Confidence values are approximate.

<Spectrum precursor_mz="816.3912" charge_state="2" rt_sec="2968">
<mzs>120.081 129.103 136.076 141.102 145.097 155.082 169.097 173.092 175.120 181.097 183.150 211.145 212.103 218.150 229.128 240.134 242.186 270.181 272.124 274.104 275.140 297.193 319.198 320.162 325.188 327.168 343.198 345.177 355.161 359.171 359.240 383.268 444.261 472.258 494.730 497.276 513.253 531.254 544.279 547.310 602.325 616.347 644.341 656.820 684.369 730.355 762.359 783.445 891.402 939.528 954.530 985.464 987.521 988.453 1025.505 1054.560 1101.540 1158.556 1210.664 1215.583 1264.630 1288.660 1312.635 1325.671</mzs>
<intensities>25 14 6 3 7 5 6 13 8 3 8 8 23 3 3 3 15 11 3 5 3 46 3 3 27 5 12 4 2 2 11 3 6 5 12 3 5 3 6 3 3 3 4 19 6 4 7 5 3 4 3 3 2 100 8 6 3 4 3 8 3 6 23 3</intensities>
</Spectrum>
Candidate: TAFPGGIPEC(cam)GADALR
P(correct): 0.99
Monoisotopic mass: 1630.7773 Da; Precursor mass error: -5.8 ppm; Intensity explained: 59%; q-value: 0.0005; Precursor neutral mass: 1630.768 Da
Identified fragments:
120.081  imm. F
145.097  a2
155.082  b2-H2O
173.092  b2
175.120  y1
183.150  internal-IP-CO
211.145  internal-IP
212.103  internal-PGG
320.162  b3
325.188  internal-PGGI
359.171  internal-FPGG
359.240  y3
494.730  y9++
531.254  b6
602.325  y6
616.347  a7
644.341  b7
656.820  y13++
730.355  y14++
762.359  y7
891.402  y8
988.453  y9
1101.540  y10
1158.556  y11
1215.583  y12
1312.635  y13

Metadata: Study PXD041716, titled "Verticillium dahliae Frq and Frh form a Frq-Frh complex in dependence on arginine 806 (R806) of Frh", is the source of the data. The sample derives from Verticillium dahliae JR2. Recorded for this sample: strain: JR2; material: mycelium; medium: simulated xylem medium (liquid); time: 2 days. Enzyme: trypsin. Data were collected with HCD fragmentation on Q Exactive HF.